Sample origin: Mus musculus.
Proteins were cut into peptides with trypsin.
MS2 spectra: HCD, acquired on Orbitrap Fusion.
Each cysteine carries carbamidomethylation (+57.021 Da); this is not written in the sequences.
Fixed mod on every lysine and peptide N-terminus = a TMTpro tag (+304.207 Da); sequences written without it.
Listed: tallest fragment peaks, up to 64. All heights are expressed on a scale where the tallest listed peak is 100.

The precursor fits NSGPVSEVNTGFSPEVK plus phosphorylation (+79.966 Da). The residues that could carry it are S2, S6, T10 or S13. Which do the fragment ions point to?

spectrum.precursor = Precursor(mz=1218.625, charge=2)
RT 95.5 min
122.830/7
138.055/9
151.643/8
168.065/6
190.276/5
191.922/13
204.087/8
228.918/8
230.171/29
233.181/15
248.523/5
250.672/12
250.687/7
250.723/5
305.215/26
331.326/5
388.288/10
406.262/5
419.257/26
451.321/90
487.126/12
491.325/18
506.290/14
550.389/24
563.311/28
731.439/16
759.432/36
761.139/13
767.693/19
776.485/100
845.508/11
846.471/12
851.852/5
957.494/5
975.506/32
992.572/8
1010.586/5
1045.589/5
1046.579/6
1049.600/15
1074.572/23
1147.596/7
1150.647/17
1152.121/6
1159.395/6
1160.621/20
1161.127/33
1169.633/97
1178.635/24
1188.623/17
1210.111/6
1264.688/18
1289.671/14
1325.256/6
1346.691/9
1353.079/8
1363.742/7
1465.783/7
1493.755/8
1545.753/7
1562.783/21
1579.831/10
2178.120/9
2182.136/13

Fits S13, not T10: b10 at 1289.671, b11 at 1346.691 and b12 at 1493.755. Looking at b7 at 975.506, b8 at 1074.572 and b9 at 1188.623, the match is with S13, not with S6. Placement on S13 fits b3 at 563.311, b5 at 759.432 and b7 at 975.506; placement on S2 does not. The answer is S13, corresponding to NSGPVSEVNTGFS(ph)PEVK.

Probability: 0.99
Peak identities: {"y1": 451.32, "y2": 550.39, "y4": 776.49, "b1": 419.26, "b2": 506.29, "b3": 563.31, "b5": 759.43, "b6": 846.47, "b7": 975.51, "b8": 1074.57, "b9": 1188.62, "b10": 1289.67, "b11": 1346.69, "b12": 1493.76, "y5-H3PO4": 845.51, "y6-H3PO4": 992.57, "y7-H3PO4": 1049.60, "y8-H3PO4": 1150.65, "y9-H3PO4": 1264.69, "y12-H3PO4": 1579.83, "b7-H2O": 957.49, "b13-H3PO4": 1562.78, "a5": 731.44, "a8": 1046.58, "a9": 1160.62, "precursor-H3PO4^2": 1169.63, "precursor-NH3^2": 1210.11, "cleaved tag": 305.22}